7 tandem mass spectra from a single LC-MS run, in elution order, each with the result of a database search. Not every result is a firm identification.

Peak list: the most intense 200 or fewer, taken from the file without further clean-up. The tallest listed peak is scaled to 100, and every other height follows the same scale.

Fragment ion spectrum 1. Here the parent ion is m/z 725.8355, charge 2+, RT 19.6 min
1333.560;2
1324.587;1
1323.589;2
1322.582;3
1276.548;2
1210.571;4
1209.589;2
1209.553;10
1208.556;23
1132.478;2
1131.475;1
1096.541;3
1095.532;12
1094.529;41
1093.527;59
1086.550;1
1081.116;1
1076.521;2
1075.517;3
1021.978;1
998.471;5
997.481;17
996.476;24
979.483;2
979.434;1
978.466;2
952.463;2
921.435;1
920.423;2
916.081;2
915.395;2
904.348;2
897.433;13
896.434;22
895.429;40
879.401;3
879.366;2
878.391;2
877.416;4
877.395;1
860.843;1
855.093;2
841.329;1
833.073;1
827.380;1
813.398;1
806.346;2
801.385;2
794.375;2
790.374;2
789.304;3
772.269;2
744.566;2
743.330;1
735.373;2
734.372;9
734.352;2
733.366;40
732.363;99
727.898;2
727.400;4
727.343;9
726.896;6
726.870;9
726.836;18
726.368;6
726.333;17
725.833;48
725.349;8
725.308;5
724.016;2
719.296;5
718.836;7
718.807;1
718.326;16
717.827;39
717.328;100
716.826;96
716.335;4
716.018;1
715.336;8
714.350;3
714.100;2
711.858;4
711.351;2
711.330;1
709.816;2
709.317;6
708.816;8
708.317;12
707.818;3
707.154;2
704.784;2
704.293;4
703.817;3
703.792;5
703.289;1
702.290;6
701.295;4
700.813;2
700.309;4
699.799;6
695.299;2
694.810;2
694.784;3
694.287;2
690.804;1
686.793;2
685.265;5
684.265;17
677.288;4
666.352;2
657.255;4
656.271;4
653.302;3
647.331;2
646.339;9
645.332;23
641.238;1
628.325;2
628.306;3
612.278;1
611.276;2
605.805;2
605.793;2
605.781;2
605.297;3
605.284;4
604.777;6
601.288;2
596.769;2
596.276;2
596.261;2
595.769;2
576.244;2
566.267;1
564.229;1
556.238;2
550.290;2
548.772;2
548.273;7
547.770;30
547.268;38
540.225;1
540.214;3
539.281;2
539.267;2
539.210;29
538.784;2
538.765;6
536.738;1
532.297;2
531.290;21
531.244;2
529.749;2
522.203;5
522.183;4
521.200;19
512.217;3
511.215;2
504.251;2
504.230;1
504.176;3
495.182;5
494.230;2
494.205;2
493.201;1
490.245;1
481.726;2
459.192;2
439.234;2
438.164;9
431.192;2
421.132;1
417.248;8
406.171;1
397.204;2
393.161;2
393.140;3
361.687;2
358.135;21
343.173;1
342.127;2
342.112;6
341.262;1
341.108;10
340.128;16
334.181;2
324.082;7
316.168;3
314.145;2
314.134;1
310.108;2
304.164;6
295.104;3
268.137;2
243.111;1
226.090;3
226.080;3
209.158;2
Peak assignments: 417.248 (y3), 531.290 (y4), 645.332 (y5), 732.363 (y6), 895.429 (y7), 996.476 (y8), 1093.527 (y9), 547.268 (y9 2+), 1208.556 (y10), 604.777 (y10 2+), 243.111 (b2), 358.135 (b3), 556.238 (b5), 719.296 (b6), 1276.548 (b11), 628.306 (y5-NH3), 714.350 (y6-H2O), 715.336 (y6-NH3), 877.416 (y7-H2O), 878.391 (y7-NH3), 978.466 (y8-H2O), 1075.517 (y9-H2O), 595.769 (y10-H2O 2+), 596.261 (y10-NH3 2+), 226.080 (b2-NH3), 340.128 (b3-H2O), 341.108 (b3-NH3), 438.164 (b4-NH3), 539.210 (b5-NH3), 701.295 (b6-H2O), 789.304 (b7-NH3), 716.826 (precursor-H2O 2+), 717.328 (precursor-NH3 2+), 725.833 (precursor 2+), 314.134 (DPT internal), 677.288 (PTYSNN internal), 532.297 (y4 M+1), 540.214 (b5-NH3 M+1), 547.770 (y9 2+ M+1), 548.273 (y9 2+ M+2), 548.772 (y9 2+ M+3), 605.284 (y10 2+ M+1), 605.781 (y10 2+ M+2), 646.339 (y5 M+1), 716.335 (y6-NH3 M+1), 717.827 (precursor-NH3 2+ M+1), 718.326 (precursor-NH3 2+ M+2), 726.333 (precursor 2+ M+1), 726.836 (precursor 2+ M+2), 727.343 (precursor 2+ M+3), 733.366 (y6 M+1), 734.372 (y6 M+2), 735.373 (y6 M+3), 896.434 (y7 M+1), 897.433 (y7 M+2), 997.481 (y8 M+1), 1076.521 (y9-H2O M+1), 1094.529 (y9 M+1), 1095.532 (y9 M+2), 1096.541 (y9 M+3), 1209.553 (y10 M+1)
Hits:
1. QNDPTYSNNVE(me)R 0.65
2. another sequence or form 0.35
Precursor neutral mass: 1449.656 Da

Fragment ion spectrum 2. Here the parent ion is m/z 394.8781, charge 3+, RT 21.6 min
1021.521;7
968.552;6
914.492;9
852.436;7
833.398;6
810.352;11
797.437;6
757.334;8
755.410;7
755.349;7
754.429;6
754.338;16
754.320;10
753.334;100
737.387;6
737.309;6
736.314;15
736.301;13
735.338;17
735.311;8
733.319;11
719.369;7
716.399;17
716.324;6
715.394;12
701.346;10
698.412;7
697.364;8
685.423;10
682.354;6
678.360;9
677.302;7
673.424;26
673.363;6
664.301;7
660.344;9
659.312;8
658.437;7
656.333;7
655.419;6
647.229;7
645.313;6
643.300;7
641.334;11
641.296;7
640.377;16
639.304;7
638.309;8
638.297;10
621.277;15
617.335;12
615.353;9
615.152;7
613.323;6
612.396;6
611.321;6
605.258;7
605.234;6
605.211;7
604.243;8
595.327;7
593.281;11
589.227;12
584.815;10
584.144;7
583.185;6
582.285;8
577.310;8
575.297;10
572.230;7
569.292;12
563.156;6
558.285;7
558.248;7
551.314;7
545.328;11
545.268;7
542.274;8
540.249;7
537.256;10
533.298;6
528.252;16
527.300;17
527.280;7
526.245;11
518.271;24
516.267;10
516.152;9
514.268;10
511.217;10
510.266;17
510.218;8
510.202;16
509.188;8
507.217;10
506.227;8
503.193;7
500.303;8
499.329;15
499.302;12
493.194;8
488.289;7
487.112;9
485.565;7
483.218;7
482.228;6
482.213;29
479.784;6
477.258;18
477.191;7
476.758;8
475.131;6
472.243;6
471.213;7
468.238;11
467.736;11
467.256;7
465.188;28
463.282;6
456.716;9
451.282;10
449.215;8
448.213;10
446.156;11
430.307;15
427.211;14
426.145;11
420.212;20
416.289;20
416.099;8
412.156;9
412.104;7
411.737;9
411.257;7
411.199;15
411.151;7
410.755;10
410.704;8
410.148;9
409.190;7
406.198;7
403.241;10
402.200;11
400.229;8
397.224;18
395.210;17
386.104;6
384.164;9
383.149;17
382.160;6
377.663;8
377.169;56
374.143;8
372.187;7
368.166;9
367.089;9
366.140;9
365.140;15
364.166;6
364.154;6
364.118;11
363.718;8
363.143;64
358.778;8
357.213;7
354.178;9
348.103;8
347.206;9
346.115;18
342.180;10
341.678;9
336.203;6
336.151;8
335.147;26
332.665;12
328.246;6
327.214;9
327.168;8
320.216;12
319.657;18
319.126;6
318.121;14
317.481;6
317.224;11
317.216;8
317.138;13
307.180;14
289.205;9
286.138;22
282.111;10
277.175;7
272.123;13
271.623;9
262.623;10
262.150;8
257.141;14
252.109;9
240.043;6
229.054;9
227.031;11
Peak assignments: no assignments
Hits: no reliable match
Precursor neutral mass: 1181.612 Da

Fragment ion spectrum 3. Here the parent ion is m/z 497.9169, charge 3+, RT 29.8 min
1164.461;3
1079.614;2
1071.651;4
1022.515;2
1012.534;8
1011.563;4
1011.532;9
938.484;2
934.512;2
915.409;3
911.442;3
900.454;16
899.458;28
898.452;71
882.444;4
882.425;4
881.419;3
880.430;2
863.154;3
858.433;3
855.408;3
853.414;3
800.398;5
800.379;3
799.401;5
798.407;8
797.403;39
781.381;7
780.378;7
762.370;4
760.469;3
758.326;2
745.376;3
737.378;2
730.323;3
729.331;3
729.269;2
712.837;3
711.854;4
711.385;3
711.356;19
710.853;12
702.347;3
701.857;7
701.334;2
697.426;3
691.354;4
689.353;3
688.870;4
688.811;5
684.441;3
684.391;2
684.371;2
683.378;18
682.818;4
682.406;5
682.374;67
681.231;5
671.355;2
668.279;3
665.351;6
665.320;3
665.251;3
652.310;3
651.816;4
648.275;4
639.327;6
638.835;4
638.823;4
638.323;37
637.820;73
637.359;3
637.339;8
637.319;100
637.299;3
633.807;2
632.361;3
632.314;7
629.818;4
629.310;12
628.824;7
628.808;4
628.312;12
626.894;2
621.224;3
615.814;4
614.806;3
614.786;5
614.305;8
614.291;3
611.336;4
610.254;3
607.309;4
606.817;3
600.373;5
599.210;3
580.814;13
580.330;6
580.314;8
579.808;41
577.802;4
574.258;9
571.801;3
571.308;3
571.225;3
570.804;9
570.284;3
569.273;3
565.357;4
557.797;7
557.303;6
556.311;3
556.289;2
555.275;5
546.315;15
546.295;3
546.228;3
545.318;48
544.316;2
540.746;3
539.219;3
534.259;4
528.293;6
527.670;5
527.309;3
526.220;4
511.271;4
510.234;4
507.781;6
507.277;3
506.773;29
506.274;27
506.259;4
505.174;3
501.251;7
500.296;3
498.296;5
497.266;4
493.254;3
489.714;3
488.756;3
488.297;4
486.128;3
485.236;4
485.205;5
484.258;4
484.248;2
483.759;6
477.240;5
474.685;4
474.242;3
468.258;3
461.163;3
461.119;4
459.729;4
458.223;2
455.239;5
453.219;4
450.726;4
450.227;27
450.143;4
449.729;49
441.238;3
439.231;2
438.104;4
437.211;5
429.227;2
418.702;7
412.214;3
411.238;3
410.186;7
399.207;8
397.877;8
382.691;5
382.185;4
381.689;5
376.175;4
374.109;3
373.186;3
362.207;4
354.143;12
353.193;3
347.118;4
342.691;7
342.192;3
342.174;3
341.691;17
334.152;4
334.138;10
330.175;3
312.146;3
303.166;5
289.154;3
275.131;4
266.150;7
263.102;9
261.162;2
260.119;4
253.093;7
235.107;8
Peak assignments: 488.297 (y3), 545.318 (y4), 682.374 (y5), 341.691 (y5 2+), 797.403 (y6), 399.207 (y6 2+), 898.452 (y7), 449.729 (y7 2+), 1011.532 (y8), 506.274 (y8 2+), 579.808 (y9 2+), 637.319 (y10 2+), 710.853 (y11 2+), 334.138 (b3), 527.309 (y4-H2O), 528.293 (y4-NH3), 665.351 (y5-NH3), 780.378 (y6-NH3), 880.430 (y7-H2O), 881.419 (y7-NH3), 570.804 (y9-H2O 2+), 628.312 (y10-H2O 2+), 701.857 (y11-H2O 2+), 702.347 (y11-NH3 2+), 235.107 (FD-CO internal), 253.093 (DH internal), 261.162 (FI internal), 263.102 (FD internal), 354.143 (TDH internal), 362.207 (FIT internal), 342.192 (y5 2+ M+1), 450.227 (y7 2+ M+1), 450.726 (y7 2+ M+2), 506.773 (y8 2+ M+1), 507.277 (y8 2+ M+2), 571.308 (y9-H2O 2+ M+1), 580.314 (y9 2+ M+1), 628.808 (y10-H2O 2+ M+1), 637.820 (y10 2+ M+1), 638.323 (y10 2+ M+2), 638.823 (y10 2+ M+3), 683.378 (y5 M+1), 711.356 (y11 2+ M+1), 711.854 (y11 2+ M+2), 781.381 (y6-NH3 M+1), 798.407 (y6 M+1), 899.458 (y7 M+1), 900.454 (y7 M+2), 1012.534 (y8 M+1)
Hits:
1. AFDFITDHGQK(cam)R 0.70
2. another sequence or form 0.30
Precursor neutral mass: 1490.729 Da

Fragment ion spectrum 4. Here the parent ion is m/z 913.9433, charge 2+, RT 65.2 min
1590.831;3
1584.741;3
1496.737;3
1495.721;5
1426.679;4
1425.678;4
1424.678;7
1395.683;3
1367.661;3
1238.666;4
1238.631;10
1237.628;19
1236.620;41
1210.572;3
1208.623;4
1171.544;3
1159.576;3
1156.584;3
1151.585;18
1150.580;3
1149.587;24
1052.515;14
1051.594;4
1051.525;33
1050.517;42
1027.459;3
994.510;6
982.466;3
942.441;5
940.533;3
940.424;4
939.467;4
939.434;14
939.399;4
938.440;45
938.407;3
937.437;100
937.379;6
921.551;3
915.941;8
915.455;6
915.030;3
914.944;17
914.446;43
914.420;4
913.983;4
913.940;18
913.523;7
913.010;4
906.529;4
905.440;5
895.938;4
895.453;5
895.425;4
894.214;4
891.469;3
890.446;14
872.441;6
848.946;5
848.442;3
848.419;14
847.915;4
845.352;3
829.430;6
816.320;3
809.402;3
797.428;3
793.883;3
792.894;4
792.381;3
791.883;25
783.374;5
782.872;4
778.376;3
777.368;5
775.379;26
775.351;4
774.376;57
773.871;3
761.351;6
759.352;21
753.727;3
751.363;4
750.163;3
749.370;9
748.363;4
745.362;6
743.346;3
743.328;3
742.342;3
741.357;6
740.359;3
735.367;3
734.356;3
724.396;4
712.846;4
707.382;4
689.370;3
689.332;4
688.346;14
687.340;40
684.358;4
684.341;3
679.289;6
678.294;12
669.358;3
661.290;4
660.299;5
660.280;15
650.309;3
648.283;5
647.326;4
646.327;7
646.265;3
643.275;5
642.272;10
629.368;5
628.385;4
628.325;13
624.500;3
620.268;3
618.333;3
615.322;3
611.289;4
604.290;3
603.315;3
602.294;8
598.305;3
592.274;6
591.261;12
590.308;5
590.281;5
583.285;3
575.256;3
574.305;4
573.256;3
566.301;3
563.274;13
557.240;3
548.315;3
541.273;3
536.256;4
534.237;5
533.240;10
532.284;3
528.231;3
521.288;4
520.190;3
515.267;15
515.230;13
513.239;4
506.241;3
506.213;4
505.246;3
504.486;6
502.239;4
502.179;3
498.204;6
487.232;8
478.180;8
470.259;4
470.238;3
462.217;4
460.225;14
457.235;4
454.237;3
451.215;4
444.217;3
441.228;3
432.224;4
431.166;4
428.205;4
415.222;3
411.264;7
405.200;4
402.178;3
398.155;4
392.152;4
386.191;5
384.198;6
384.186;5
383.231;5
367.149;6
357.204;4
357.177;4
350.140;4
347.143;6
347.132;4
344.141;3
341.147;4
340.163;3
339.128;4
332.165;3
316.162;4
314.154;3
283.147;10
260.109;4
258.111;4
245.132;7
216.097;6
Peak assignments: 590.281 (y4), 687.340 (y5), 774.376 (y6), 937.437 (y7), 1050.517 (y8), 1149.587 (y9), 1236.620 (y10), 1367.661 (y11), 684.341 (y11 2+), 1424.678 (y12), 712.846 (y12 2+), 1495.721 (y13), 748.363 (y13 2+), 791.883 (y14 2+), 848.419 (y15 2+), 245.132 (b2), 332.165 (b3), 460.225 (b5), 591.261 (b6), 678.294 (b7), 777.368 (b8), 890.446 (b9), 566.301 (y9-H2O 2+), 782.872 (y14-H2O 2+), 783.374 (y14-NH3 2+), 314.154 (b3-H2O), 573.256 (b6-H2O), 660.280 (b7-H2O), 759.352 (b8-H2O), 872.441 (b9-H2O), 432.224 (a5), 749.370 (a8), 905.440 (precursor-NH3 2+), 913.940 (precursor 2+), 216.097 (SAG internal), 260.109 (AGM internal), 688.346 (y5 M+1), 775.379 (y6 M+1), 778.376 (b8 M+1), 792.381 (y14 2+ M+1), 938.440 (y7 M+1), 939.434 (y7 M+2), 1051.525 (y8 M+1), 1237.628 (y10 M+1), 1238.631 (y10 M+2), 1425.678 (y12 M+1), 1426.679 (y12 M+2)
Hits:
1. MISAGMSVIYSPHFMR 0.99
Chemical formula: C81H127N21O21S3
Monoisotopic mass: 1825.8678 Da
Precursor neutral mass: 1825.872 Da

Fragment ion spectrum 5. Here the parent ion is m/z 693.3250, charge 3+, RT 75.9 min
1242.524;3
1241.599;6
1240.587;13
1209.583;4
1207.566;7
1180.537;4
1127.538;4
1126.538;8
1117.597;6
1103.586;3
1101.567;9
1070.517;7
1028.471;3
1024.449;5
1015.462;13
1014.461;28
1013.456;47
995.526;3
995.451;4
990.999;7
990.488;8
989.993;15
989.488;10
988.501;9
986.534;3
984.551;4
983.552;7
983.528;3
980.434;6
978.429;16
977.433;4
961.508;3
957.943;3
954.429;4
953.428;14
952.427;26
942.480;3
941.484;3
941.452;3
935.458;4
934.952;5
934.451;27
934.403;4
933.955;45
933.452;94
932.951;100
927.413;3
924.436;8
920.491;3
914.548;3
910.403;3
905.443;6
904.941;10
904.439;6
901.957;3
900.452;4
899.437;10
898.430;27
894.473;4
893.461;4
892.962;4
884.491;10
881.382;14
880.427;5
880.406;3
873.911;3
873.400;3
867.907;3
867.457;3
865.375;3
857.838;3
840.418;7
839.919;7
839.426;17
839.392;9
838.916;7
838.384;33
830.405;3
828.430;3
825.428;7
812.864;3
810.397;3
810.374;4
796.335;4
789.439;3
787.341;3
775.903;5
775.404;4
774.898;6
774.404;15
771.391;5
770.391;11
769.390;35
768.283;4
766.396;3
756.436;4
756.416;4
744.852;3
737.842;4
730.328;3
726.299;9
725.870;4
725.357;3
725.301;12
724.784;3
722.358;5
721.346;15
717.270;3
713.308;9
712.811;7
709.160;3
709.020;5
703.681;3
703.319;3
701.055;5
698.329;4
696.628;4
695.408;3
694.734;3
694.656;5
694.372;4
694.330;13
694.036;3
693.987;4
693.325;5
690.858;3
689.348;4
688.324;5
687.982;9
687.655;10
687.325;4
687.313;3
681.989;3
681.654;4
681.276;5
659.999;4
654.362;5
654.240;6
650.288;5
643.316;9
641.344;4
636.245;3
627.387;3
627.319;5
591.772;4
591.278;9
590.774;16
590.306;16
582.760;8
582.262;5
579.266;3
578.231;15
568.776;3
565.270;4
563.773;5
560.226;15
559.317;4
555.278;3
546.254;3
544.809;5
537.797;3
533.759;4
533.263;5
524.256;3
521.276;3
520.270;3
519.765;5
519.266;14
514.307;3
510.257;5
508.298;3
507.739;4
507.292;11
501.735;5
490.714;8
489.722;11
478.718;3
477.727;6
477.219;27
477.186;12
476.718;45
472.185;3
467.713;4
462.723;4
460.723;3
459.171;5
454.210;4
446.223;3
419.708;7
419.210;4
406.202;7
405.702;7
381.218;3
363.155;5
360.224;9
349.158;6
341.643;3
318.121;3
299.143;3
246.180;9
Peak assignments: 246.180 (y2), 360.224 (y3), 507.292 (y4), 654.362 (y5), 769.390 (y6), 898.430 (y7), 1013.456 (y8), 1126.538 (y9), 563.773 (y9 2+), 952.427 (b8), 476.718 (b8 2+), 533.263 (b9 2+), 1180.537 (b10), 590.774 (b10 2+), 712.811 (b12 2+), 880.427 (y7-H2O), 995.451 (y8-H2O), 467.713 (b8-H2O 2+), 524.256 (b9-H2O 2+), 924.436 (a8), 687.325 (precursor-H2O 3+), 687.655 (precursor-NH3 3+), 693.325 (precursor 3+), 477.219 (b8 2+ M+1), 508.298 (y4 M+1), 591.278 (b10 2+ M+1), 713.308 (b12 2+ M+1), 770.391 (y6 M+1), 771.391 (y6 M+2), 899.437 (y7 M+1), 953.428 (b8 M+1), 954.429 (b8 M+2), 1014.461 (y8 M+1), 1015.462 (y8 M+2), 1127.538 (y9 M+1)
Hits:
1. DH(cam)GHTFLSIDEDFFNVK 0.30
2. DHGH(cam)TFLSIDEDFFNVK 0.30
3. D(cam)HGHTFLSIDEDFFNVK 0.05
4. another sequence or form 0.35
Precursor neutral mass: 2076.953 Da

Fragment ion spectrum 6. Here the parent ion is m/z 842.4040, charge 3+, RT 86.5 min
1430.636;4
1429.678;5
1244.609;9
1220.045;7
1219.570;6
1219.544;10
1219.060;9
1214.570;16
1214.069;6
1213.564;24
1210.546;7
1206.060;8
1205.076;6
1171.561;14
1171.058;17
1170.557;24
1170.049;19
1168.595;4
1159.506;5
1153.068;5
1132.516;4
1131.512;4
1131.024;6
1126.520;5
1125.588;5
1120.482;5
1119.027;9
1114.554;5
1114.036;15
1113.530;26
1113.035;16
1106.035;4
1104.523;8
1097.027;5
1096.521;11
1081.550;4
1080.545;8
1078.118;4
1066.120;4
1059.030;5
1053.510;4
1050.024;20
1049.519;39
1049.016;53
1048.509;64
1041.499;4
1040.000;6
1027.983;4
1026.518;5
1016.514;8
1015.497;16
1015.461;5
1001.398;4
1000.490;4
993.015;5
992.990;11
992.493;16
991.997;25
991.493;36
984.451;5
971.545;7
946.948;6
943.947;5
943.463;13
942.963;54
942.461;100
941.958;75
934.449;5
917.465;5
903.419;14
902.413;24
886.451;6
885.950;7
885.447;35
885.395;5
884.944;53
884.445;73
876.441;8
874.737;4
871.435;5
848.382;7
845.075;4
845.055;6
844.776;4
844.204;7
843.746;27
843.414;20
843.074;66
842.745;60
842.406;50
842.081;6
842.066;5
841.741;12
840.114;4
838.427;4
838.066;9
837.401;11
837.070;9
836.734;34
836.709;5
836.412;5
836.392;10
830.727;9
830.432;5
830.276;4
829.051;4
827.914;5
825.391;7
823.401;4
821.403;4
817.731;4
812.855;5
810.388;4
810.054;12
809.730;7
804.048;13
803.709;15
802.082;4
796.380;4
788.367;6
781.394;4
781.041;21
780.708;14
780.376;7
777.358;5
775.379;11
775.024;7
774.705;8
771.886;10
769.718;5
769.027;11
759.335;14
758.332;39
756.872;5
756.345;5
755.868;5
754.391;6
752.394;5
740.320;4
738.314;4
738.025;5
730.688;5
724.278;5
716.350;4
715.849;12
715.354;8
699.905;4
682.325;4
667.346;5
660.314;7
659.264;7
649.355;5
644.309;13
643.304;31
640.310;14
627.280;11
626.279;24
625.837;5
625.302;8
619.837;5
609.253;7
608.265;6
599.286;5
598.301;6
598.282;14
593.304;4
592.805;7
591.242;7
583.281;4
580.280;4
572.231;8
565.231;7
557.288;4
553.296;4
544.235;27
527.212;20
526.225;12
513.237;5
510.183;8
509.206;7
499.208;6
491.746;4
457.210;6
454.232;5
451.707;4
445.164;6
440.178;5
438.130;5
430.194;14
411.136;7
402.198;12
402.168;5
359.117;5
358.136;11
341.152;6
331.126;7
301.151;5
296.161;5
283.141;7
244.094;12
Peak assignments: 513.237 (y4), 660.314 (y5), 788.367 (y6), 902.413 (y7), 451.707 (y7 2+), 1015.497 (y8), 1429.678 (y11), 715.354 (y11 2+), 991.493 (y16 2+), 1113.035 (y18 2+), 1170.049 (y19 2+), 780.376 (y19 3+), 1213.564 (y20 2+), 301.151 (b3), 544.235 (b5), 1096.521 (b10), 885.395 (y7-NH3), 755.868 (y12-H2O 2+), 1040.000 (y17-H2O 2+), 1104.523 (y18-NH3 2+), 1205.076 (y20-NH3 2+), 283.141 (b3-H2O), 526.225 (b5-H2O), 527.212 (b5-NH3), 836.392 (precursor-H2O 3+), 836.734 (precursor-NH3 3+), 842.406 (precursor 3+), 358.136 (NQS(fo) internal), 445.164 (SNQS(fo) internal), 454.232 (LDPQ internal), 780.708 (y19 3+ M+1), 781.041 (y19 3+ M+2), 837.070 (precursor-NH3 3+ M+1), 837.401 (precursor-NH3 3+ M+2), 842.745 (precursor 3+ M+1), 843.074 (precursor 3+ M+2), 843.414 (precursor 3+ M+3), 903.419 (y7 M+1), 991.997 (y16 2+ M+1), 992.493 (y16 2+ M+2), 992.990 (y16 2+ M+3), 1113.530 (y18 2+ M+1), 1114.036 (y18 2+ M+2), 1170.557 (y19 2+ M+1), 1171.058 (y19 2+ M+2), 1171.561 (y19 2+ M+3), 1214.069 (y20 2+ M+1), 1214.570 (y20 2+ M+2)
Hits:
1. VSNQS(fo)LDPQVWDIINQFDHNK 0.85
2. another sequence or form 0.15
Chemical formula: C111H165N31O37
Monoisotopic mass: 2524.1983 Da
Precursor neutral mass: 2524.190 Da

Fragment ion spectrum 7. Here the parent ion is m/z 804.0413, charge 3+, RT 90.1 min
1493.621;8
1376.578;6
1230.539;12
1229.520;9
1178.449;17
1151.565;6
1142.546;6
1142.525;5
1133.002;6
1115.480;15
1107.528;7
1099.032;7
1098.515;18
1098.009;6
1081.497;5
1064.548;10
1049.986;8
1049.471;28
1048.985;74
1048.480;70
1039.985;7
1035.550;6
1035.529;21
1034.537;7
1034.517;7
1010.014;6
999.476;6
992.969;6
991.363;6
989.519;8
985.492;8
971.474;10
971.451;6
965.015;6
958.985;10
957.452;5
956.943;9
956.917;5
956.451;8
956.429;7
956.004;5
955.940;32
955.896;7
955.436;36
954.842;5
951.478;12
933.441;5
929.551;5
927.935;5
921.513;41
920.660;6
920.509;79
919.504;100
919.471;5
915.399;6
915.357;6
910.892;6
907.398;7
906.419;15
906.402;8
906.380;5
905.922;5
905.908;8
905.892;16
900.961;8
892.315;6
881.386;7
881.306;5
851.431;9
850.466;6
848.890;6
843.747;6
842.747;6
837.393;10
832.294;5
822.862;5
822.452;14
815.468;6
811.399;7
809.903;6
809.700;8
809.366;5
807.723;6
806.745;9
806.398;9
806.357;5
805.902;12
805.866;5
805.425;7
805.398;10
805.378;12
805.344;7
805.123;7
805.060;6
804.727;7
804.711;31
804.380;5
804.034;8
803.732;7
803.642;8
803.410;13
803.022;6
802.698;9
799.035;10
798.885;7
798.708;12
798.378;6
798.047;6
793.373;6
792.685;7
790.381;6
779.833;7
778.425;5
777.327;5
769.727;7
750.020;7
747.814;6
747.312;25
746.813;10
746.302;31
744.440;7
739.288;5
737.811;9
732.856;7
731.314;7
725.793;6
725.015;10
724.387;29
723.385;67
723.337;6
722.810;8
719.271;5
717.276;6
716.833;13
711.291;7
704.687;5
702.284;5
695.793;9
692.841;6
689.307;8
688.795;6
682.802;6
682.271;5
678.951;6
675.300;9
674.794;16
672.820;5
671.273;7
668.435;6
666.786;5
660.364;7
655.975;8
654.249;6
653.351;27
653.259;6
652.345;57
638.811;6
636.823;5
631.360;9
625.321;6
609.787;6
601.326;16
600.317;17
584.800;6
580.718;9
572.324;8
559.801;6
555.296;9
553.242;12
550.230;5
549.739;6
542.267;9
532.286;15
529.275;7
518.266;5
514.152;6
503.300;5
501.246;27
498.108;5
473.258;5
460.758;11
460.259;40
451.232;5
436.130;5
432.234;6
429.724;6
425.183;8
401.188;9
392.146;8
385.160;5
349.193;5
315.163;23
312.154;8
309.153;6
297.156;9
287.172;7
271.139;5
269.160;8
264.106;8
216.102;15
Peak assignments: 555.296 (y5), 652.345 (y6), 723.385 (y7), 822.452 (y8), 919.504 (y9), 460.259 (y9 2+), 1034.537 (y10), 716.833 (y13 2+), 848.890 (y15 2+), 905.908 (y16 2+), 955.436 (y17 2+), 1048.480 (y18 2+), 1098.009 (y19 2+), 216.102 (b3), 315.163 (b4), 501.246 (b5), 600.317 (b6), 1115.480 (b10), 1229.520 (b11), 1376.578 (b12), 1039.985 (y18-NH3 2+), 1133.002 (y20-NH3 2+), 297.156 (b4-H2O), 287.172 (a4), 572.324 (a6), 798.047 (precursor-H2O 3+), 312.154 (DPV internal), 514.152 (D(na)NFD internal), 460.758 (y9 2+ M+1), 653.351 (y6 M+1), 724.387 (y7 M+1), 798.378 (precursor-H2O 3+ M+1), 798.708 (precursor-H2O 3+ M+2), 906.402 (y16 2+ M+1), 920.509 (y9 M+1), 921.513 (y9 M+2), 955.940 (y17 2+ M+1), 1048.985 (y18 2+ M+1)
Hits:
1. AGSVWVNTYDNFDPVAPFGGFK with a sodium ion in place of a proton (+21.982 Da) (unlocalised) 0.90
Precursor neutral mass: 2409.102 Da

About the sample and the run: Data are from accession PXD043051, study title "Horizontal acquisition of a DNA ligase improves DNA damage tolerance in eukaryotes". Biological source: Adineta vaga. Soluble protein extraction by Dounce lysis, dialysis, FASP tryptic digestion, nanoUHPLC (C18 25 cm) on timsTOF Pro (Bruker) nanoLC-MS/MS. The sample: material: whole animal soluble protein extract. Digestion enzyme: trypsin. Mass spectrometer: timsTOF Pro.